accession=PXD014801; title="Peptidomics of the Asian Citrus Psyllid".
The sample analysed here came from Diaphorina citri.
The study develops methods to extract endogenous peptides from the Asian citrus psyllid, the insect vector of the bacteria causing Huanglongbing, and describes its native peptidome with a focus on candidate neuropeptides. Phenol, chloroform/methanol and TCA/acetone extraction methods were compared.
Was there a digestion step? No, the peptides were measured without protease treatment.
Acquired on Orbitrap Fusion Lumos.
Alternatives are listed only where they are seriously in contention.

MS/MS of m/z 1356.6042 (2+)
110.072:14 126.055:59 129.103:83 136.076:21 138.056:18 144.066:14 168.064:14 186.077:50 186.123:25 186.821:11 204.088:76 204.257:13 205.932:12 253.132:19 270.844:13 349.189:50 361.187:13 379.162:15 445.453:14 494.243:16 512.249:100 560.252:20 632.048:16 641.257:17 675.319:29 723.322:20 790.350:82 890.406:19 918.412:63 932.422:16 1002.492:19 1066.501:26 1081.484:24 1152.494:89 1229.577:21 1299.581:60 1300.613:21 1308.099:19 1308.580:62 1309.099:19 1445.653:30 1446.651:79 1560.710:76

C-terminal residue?
Proline [P].

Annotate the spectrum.
253.132 y2 +HP | 560.252 y5 +YGS | 723.322 y6 +Y | 1066.501 y10 | 1229.577 y11 +Y | 1300.613 y12 +A | 1560.710 y14 +PY | 349.189 b3 +YGK | 512.249 b4 +Y | 675.319 b5 +Y | 790.350 b6 +D | 918.412 b8 +GA | 1081.484 b9 +Y | 1152.494 b10 +A | 1445.653 y13-H2O | 1446.651 y13-NH3 | 494.243 b4-H2O | 186.123 internal GK | 379.162 internal YGAS | 110.072 immonium H | 136.076 immonium Y

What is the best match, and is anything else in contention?
YGKYYDGAYAPYAYGASKYYGSHP
Probability correct: 0.99
Alternative assignments: none close

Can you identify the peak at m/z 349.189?
It is b3 at m/z 349.189: the first 3 residues (YGK), charge 1+.

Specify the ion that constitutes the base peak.
Peak at m/z 512.249, assigned b4: the first 4 residues (YGKY), charge 1+.